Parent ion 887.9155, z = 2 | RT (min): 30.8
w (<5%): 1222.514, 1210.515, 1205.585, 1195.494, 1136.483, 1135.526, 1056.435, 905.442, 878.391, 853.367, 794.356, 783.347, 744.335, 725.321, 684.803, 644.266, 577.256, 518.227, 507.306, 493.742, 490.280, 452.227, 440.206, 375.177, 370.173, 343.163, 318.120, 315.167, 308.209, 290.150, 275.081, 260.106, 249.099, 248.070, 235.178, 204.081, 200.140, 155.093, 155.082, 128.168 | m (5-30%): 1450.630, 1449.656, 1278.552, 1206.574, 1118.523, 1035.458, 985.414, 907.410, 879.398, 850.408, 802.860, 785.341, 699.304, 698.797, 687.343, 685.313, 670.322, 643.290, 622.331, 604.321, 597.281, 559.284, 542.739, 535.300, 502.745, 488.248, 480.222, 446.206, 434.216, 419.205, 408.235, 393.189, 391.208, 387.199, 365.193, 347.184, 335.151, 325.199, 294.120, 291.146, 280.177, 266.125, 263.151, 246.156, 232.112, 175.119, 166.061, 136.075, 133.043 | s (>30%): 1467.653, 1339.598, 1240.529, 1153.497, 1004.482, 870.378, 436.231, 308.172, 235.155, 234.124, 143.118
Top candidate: [Carbamidomethyl]-LHQVSPADSGEYVC[Carbamidomethyl]R (fair)
Labelled peaks: 133.043: imm C(cam); 136.075: imm Y; 143.118: a1; 175.119: y1; 232.112: VC[Carbamidomethyl]-CO internal; 260.106: VC[Carbamidomethyl] internal; 266.125: HQ internal; 280.177: a2; 308.172: b2; 315.167: QVS internal; 318.120: y2-NH3; 335.151: y2; 365.193: HQV internal; 387.199: b7-NH3^2; 408.235: a3; 419.205: b3-NH3; 434.216: y3; 436.231: b3; 452.227: HQVS internal; 507.306: a4; 535.300: b4; 577.256: y10^2; 597.281: y4; 604.321: b5-H2O; 622.331: b5; 725.321: y13-H2O^2; 783.347: y6; 802.860: y14^2; 870.378: y7; 879.398: p-NH3^2; 905.442: b8; 985.414: y8; 1056.435: y9; 1153.497: y10; 1222.514: y11-H2O; 1240.529: y11; 1339.598: y12; 1449.656: y13-H2O; 1450.630: y13-NH3; 1467.653: y13

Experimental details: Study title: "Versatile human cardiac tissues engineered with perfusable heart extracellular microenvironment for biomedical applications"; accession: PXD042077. Sample species: Sus scrofa domesticus. Experimental condition: material: decellularized heart extracellular matrix hydrogel. The digesting enzyme was trypsin. Peptides were fragmented with HCD and the spectra were recorded on Q Exactive HF.